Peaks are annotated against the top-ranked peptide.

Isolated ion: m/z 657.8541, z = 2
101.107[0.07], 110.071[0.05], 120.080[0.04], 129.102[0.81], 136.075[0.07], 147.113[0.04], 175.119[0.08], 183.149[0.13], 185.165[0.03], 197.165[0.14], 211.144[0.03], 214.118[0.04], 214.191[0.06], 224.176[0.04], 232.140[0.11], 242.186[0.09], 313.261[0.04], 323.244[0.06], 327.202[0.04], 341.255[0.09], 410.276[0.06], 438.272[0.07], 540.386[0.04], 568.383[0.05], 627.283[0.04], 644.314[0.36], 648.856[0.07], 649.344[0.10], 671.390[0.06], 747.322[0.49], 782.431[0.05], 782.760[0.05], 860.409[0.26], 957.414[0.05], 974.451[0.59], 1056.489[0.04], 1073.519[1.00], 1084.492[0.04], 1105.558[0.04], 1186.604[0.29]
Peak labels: 175.119 = y_1, 232.140 = y_2, 644.314 = y_5, 747.322 = y_6, 860.409 = y_7, 974.451 = y_8, 1073.519 = y_9, 1186.604 = y_10, 242.186 = b_2, 341.255 = b_3, 568.383 = b_5, 671.390 = b_6, 627.283 = y_5-NH3, 1056.489 = y_9-NH3, 224.176 = b_2-H2O, 323.244 = b_3-H2O, 438.272 = b_4-NH3, 101.107 = a_1, 214.191 = a_2, 313.261 = a_3, 540.386 = a_5, 649.344 = parent-NH3^2+, 214.118 = internal VN, 327.202 = internal IVN
Proposed peptides:
#1 KIVNLCPWEGR (confidence 99%)
Modified residues: none; Elemental formula: C59H95N17O15S; Monoisotopic mass: 1313.6914 Da; Explained intensity: 70%; Cleavages seen: 8 of 10; Protein: DEAD/DEAH box helicase domain protein (Amuc_2025, B2UP64); Location: 165-175; Precursor neutral mass: 1313.694 Da; Stretches of unproven order: P7-E9

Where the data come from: Species sampled: Akkermansia muciniphila ATCC BAA-835. Sample details: strain: MucT (ATCC BAA-835); material: cells; medium: basal medium; treatment: vehicle control; time: 21 h. The digestion used trypsin. Mass spectrometer: Orbitrap Exploris 480. Fragmentation method: HCD.